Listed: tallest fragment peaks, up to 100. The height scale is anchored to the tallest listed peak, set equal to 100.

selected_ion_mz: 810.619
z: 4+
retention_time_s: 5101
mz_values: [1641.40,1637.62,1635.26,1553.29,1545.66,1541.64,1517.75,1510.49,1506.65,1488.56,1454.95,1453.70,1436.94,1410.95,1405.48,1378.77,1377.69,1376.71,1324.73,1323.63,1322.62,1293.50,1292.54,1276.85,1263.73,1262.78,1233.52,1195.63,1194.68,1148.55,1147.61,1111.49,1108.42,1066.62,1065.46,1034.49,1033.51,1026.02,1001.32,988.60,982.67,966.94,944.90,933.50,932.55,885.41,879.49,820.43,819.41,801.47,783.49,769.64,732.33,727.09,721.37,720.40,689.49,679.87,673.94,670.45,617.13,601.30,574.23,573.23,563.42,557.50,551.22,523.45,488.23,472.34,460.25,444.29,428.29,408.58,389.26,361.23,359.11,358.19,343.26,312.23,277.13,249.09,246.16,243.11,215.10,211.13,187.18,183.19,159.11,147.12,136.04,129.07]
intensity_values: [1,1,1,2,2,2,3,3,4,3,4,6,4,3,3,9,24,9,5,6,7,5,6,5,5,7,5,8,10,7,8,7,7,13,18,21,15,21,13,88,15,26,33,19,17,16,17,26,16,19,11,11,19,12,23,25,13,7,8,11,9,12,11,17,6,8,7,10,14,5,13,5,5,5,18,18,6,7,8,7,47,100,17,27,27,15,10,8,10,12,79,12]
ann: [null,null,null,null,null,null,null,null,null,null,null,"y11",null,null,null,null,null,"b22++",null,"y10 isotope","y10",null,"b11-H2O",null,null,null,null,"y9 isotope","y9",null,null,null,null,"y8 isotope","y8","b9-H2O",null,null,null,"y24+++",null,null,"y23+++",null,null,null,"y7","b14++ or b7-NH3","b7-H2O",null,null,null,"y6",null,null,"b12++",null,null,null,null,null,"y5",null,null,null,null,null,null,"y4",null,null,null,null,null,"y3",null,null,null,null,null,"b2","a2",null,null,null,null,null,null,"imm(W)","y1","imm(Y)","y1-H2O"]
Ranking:
1) YLMDTGRNTEEEEAM(+15.99)MQEWFMLVNKK (90%)
2) YLMDTGRNTEEEEAMM(+15.99)QEWFMLVNKK (5%)
These differ only in where the modification sits.
Calculated mass: 3238.4443 Da | Share of listed intensity explained: 50% | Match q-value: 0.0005 | Protein: EH domain-binding protein 1 (Ehbp1, Q69ZW3) | Position in protein: 1101-1126 | Organism: Mus musculus | Neutral mass: 3238.447 Da | Residues whose order the peaks leave open: Y1-L2, D4-E12, E13-M15, N24-K25

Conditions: Sample from Mus musculus. Sample conditions: strain: Swiss; material: brain synaptic membrane fraction; time: postnatal day 15; extract: co-immunoprecipitation, on-bead tryptic digest. Proteolysis: trypsin. Measured on Orbitrap Fusion (HCD). Fragment tolerance: 0.5 m/z.